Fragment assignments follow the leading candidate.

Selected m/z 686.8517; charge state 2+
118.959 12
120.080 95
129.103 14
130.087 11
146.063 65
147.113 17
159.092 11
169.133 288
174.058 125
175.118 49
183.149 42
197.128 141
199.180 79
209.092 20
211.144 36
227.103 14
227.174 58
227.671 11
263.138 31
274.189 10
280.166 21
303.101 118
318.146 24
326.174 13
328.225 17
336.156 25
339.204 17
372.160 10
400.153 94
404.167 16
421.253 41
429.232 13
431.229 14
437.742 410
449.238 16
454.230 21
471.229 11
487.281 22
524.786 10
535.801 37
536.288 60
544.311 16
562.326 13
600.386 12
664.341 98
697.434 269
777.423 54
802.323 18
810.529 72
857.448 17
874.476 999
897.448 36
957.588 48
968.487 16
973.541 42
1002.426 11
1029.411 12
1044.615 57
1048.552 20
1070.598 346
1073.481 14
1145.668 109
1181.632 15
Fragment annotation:
* 175.12 = y1 +R
* 274.19 = y2 +V
* 421.25 = y3 +F
* 536.29 = y4 +D
* 664.34 = y5 +Q
* 777.42 = y6 +L
* 874.48 = y7 +P
* 437.74 = y7++
* 973.54 = y8 +V
* 487.28 = y8++
* 1070.60 = y9 +P
* 535.80 = y9++
* 174.06 = b1 +(+42.01)-M
* 303.10 = b2 +E
* 400.15 = b3 +P
* 857.45 = y7-NH3
* 429.23 = y7-NH3++
* 1181.63 = y10-H2O
* 146.06 = a1
* 372.16 = a3
* 169.13 = internal PV-CO
* 183.15 = internal PL-CO
* 197.13 = internal PV
* 209.09 = internal EP-H2O
* 211.14 = internal PL
* 227.10 = internal EP
* 339.20 = internal PLQ
* 454.23 = internal PLQD
* 120.08 = imm. F
Putative peptide: (+42.01)-MEPVPLQDFVR (confidence 0.99)
Formula: C62H97N15O18S; Mass error: +2.3 ppm; Intensity explained: 74%; Backbone bonds with an ion: 10 of 10; Protein match: Protein THEMIS2 (THEMIS2, Q5TEJ8); Residues: 1-11; Neutral mass: 1371.689 Da; Order not shown by the fragments: none
Likely co-fragmented peptide: LLTSFLPAQLLR, charge 2, m/z 686.42; its peaks: b2 227.17, b3 328.23, b5 562.33, y5 600.39, y6 697.43, y8 957.59, y9 1044.62, y10 1145.67

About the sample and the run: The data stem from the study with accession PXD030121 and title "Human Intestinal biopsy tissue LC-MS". Sample organism: Homo sapiens. Conditions of this sample: material: colon biopsy tissue; clinical group: severe ulcerative colitis; treatment: none (no infliximab history). Digested with trypsin. Fragment spectra were generated by HCD and measured on Orbitrap Exploris 480.